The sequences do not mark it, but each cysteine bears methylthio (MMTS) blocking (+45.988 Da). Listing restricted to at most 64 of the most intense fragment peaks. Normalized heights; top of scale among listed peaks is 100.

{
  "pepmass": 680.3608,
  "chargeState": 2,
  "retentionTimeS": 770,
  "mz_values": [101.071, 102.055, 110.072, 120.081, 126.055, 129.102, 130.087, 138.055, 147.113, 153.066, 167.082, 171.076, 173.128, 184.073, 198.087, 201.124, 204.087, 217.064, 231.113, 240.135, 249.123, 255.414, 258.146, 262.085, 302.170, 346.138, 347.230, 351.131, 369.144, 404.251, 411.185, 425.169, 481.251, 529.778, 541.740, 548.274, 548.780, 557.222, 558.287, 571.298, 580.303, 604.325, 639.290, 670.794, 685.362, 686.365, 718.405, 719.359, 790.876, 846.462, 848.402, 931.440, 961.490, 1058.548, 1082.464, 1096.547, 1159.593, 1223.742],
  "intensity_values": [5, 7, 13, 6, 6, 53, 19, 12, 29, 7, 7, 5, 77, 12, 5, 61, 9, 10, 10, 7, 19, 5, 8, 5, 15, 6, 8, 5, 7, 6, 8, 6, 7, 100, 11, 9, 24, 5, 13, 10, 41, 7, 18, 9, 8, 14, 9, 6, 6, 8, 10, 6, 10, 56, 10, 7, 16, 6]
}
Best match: SITPDQDKQSIK
Reliability: very high
Other candidates: none
Modifications: none; Monoisotopic mass: 1358.7042 Da; Precursor error: +2.1 ppm; Share of listed intensity explained: 59%; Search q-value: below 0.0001; Observed mass: 1358.707 Da; Stretches of unproven order: S1-I2, D7-Q9, S10-I11
Marked peaks:
147.11 → y1 +K
347.23 → y3 +SI
718.41 → y6 +DKQ
846.46 → y7 +Q
961.49 → y8 +D
481.25 → y8++
1058.55 → y9 +P
529.78 → y9++
1159.59 → y10 +T
580.30 → y10++
201.12 → b2 +SI
302.17 → b3 +T
129.10 → y1-H2O
130.09 → y1-NH3
571.30 → y10-H2O++
173.13 → a2
101.07 → immonium Q

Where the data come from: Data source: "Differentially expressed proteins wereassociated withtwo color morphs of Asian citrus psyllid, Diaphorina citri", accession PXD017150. Source species: Diaphorina citri. Digestion protease: trypsin. Measurements were performed with Q Exactive as the instrument.